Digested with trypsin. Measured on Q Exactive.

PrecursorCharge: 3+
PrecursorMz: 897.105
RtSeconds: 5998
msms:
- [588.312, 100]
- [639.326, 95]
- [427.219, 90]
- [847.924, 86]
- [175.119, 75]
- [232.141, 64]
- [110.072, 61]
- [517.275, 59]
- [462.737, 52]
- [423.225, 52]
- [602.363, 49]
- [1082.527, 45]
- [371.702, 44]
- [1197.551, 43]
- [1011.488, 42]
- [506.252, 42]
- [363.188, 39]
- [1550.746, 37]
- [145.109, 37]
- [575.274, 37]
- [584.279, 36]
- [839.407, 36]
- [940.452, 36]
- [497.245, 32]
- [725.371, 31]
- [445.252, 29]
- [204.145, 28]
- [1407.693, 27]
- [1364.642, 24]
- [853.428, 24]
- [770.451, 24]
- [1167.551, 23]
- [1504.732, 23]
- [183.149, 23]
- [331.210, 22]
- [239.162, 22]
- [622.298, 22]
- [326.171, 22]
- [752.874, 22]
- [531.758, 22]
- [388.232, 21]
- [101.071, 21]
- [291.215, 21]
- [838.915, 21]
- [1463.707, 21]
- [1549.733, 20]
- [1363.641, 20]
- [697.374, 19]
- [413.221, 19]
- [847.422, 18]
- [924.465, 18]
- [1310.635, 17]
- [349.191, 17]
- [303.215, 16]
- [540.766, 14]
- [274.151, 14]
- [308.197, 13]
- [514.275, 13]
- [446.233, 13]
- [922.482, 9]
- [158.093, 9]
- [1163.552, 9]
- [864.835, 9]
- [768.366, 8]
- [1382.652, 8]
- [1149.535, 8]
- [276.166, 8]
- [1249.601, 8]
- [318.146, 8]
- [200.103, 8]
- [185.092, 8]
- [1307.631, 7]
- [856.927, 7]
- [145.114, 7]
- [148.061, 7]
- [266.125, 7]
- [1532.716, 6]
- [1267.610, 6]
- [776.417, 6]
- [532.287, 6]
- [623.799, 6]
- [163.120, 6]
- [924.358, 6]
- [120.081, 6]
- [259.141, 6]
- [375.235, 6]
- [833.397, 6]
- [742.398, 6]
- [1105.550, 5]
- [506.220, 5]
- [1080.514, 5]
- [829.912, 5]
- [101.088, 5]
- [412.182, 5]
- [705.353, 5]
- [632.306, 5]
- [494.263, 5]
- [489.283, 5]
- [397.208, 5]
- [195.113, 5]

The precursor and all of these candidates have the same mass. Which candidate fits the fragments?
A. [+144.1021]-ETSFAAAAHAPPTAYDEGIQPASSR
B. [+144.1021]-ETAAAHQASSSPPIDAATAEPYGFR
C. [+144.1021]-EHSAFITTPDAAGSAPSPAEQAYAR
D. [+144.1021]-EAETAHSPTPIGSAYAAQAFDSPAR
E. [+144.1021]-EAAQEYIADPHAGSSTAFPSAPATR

The peptide is [+144.1021]-ETAAAHQASSSPPIDAATAEPYGFR (B).

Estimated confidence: almost certain
Annotation: 101.071 = imm(Q) | 110.072 = imm(H) | 120.081 = imm(F) | 145.109 = tag ion | 158.093 = y1-NH3+ | 175.119 = y1+ | 185.092 = internal SP | 195.113 = internal PP | 200.103 = internal QA | 266.125 = internal HQ | 274.151 = b1+ | 308.197 = internal PPI | 318.146 = internal PYG | 326.171 = internal PID | 363.188 = b6++ | 397.208 = internal PIDA | 423.225 = internal PPID | 427.219 = b7++ | 446.233 = b3+ | 462.737 = b8++ | 494.263 = internal PPIDA | 497.245 = b9-H2O++ | 506.252 = b9++ | 517.275 = b4+ | 540.766 = b10-H2O++ | 584.279 = b11-H2O++ | 588.312 = b5+ | 622.298 = y5-NH3+ | 639.326 = y5+ | 697.374 = a6+ | 725.371 = b6+ | 752.874 = y14++ | 768.366 = y6+ | 839.407 = y7+ | 853.428 = b7+ | 924.465 = b8+ | 940.452 = y8+ | 1011.488 = b9+ | 1080.514 = b10-H2O+ | 1082.527 = y10+ | 1149.535 = y23-NH3++ | 1167.551 = b11-H2O+ | 1197.551 = y11+ | 1310.635 = y12+ | 1407.693 = y13+ | 1504.732 = y14+